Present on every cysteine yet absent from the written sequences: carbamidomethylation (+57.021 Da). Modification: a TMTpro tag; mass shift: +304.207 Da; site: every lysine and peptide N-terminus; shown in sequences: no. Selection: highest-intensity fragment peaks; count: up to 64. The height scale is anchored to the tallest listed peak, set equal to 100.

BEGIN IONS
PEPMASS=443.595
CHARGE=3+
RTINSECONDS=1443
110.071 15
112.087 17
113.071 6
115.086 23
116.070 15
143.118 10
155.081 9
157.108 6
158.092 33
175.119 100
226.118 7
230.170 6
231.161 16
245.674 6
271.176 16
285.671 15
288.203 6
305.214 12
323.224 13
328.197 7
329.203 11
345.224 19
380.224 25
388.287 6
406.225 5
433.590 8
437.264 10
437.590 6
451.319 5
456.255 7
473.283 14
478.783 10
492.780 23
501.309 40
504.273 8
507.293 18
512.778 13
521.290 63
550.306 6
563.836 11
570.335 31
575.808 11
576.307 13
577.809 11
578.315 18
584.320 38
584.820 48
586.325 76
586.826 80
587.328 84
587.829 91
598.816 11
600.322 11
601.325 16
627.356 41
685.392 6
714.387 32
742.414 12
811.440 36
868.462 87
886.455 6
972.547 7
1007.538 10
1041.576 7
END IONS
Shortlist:
1) RGPSGPQGIR [very strong]
Modified residues: only the fixed ones; Chemical formula: C50[13C]7H98N18[15N]2O16; Calculated monoisotopic mass: 1327.7645 Da; Share of listed intensity explained: 50%; Bond coverage: 9 of 9; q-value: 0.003; Protein match: Collagen alpha-2(I) chain (COL1A2, P08123); Location: 996-1005; Measured neutral mass: 1327.763 Da; Peptide ends: one end was not made by the enzyme; Residues whose order the peaks leave open: none
Annotated peaks: 175.119 [y1], 868.462 [y9], 521.290 [b8^2+], 627.356 [y6], 501.309 [b2-NH3], 811.440 [y8], 158.092 [y1-NH3], 714.387 [y7], 570.335 [y5], 380.224 [b5^2+], 492.780 [b7^2+], 345.224 [y3], 112.087 [imm(R-NH3)], 231.161 [b1^2+], 271.176 [y2-NH3], 285.671 [y5^2+], 473.283 [y4], 512.778 [b8-NH3^2+], 305.214 [intact tag], 742.414 [b5-NH3], 155.081 [GP internal], 1041.576 [b8], 456.255 [y4-NH3], 226.118 [PQ internal], 328.197 [y3-NH3], 685.392 [b4-NH3], 437.590 [parent-H2O^3+], 288.203 [y2], 157.108 [y1-H2O], 406.225 [y8^2+]

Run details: The sample was taken from Homo sapiens. The protease here was trypsin. These are HCD spectra acquired on Orbitrap Exploris 480.